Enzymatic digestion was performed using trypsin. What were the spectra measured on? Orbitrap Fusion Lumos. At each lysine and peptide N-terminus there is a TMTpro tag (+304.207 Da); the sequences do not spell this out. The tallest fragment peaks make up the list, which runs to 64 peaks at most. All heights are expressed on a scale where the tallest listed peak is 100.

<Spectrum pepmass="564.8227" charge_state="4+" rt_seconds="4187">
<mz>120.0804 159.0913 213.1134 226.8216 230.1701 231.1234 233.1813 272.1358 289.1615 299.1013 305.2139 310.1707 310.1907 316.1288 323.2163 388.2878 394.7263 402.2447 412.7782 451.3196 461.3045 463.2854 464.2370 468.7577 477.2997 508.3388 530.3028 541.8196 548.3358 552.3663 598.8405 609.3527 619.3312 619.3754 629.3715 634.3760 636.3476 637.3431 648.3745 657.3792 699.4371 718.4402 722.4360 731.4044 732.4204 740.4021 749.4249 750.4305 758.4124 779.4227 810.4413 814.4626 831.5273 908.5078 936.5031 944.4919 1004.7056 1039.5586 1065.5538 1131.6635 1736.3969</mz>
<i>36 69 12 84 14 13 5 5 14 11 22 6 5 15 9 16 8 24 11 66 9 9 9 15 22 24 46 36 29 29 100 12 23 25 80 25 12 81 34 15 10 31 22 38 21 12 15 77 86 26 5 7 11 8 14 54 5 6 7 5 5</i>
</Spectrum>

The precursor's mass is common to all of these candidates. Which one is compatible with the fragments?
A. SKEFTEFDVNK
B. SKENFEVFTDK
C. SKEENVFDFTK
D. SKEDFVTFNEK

Option C. Matches among the b and y ions: 3 for A, 4 for B, 10 for C and 3 for D.

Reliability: 0.99
Fragment assignments: 451.32 = y1, 552.37 = y2, 699.44 = y3, 814.46 = y4, 412.78 = b2 2+, 477.30 = b3 2+, 541.82 = b4 2+, 598.84 = b5 2+, 648.37 = b6 2+, 779.42 = b8 2+, 120.08 = immonium F, 305.21 = tag ion
Likely interfering peptide: GSVAVLIKDEEGK, charge 4, m/z 565.09; its peaks: 508.34 = y2, 548.34 = b3, 619.38 = b4, 718.44 = b5, 831.53 = b6